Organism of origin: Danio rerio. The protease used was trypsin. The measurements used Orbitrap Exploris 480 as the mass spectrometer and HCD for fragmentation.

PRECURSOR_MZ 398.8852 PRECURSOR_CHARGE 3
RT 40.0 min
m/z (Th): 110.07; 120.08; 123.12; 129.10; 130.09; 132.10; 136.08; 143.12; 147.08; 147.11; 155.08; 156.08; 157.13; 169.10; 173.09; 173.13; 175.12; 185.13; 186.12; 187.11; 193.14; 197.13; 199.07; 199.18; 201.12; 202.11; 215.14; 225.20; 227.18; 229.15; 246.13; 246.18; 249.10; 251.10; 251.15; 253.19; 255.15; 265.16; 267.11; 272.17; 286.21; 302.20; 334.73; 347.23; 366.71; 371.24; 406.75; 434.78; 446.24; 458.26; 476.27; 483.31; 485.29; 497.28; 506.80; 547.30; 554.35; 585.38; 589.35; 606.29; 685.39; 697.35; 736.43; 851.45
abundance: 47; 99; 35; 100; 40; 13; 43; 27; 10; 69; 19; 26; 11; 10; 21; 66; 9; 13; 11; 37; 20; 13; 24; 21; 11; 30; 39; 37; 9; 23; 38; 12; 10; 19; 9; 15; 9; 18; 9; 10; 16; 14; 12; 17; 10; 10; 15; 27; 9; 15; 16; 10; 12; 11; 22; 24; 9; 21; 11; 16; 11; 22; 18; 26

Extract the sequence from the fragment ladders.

With m/z 398.8852 and charge 3+, the precursor has a neutral mass of 1193.634 Da.

y-ion ladder, read starting at the C-terminus, from H2O plus a proton (19.018):
y1 147.11: +128.09 = K
y2 246.18: +99.07 = V
y3 347.23: +101.05 = T
y4 476.27: +129.04 = E
y5 589.35: +113.08 = L/I
y6 736.43: +147.08 = F
y7 851.45: +115.02 = D
Beyond the last y ion, up to the whole peptide (MH+): 343.19 = an unassigned stretch

Reading, N- to C-terminus: {343.19}DFLETVK (unresolved stretches are given as masses). L = Leu or Ile.

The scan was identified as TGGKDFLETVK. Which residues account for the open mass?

The gap of 343.19 is TGGK, calculated 343.186.
Total: 1193.629 Da calculated, 1193.634 Da from the precursor.

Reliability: 99%
Identified fragments: 129.10 y1-H2O; 120.08 Imm-F; 147.11 y1; 130.09 y1-NH3; 851.45 y7; 547.30 y10^2; 229.15 y2-NH3; 736.43 y6; 347.23 y3; 476.27 y4; 606.29 b6; 458.26 y4-H2O; 246.18 y2; 589.35 y5